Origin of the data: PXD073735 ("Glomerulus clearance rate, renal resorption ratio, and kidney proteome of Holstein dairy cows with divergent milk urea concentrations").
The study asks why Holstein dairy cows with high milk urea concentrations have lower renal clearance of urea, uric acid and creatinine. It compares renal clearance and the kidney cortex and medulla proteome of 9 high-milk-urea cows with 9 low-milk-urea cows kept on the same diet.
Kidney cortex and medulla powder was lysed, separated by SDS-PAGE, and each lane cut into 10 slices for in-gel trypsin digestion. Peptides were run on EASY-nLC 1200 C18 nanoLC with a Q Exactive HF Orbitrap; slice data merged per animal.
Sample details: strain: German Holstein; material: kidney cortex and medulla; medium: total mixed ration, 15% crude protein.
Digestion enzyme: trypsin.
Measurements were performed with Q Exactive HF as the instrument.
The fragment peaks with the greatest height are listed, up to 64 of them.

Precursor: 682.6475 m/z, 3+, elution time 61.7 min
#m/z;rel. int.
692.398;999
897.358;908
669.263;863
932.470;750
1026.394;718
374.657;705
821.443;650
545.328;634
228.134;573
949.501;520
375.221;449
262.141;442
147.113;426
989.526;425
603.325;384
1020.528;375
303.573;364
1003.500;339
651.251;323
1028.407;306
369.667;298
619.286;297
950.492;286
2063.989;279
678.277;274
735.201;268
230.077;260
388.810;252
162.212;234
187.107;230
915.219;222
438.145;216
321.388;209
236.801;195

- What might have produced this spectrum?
  DRYM[Oxidation]SPMEAQEFGILDK
Assignment confidence: very strong, 99%

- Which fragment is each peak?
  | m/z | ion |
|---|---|
| 692.40 | y6 |
| 897.36 | b7 |
| 669.26 | b5 |
| 932.47 | y8-NH3 |
| 1026.39 | b8 |
| 374.66 | b6-H2O^2+ |
| 821.44 | y7 |
| 545.33 | y5 |
| 949.50 | y8 |
| 375.22 | y3 |
| 262.14 | y2 |
| 147.11 | y1 |
| 1020.53 | y9 |
| 1003.50 | y9-NH3 |
| 651.25 | b5-H2O |

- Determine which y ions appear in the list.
  y1, y2, y3, y5, y6, y7, y8 and y9.

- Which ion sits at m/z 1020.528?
  The ion observed at m/z 1020.528 is y9. It represents the last 9 residues (AQEFGILDK), charge 1+.

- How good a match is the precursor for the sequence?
  -1.3 ppm, based on a calculated m/z of 682.6484.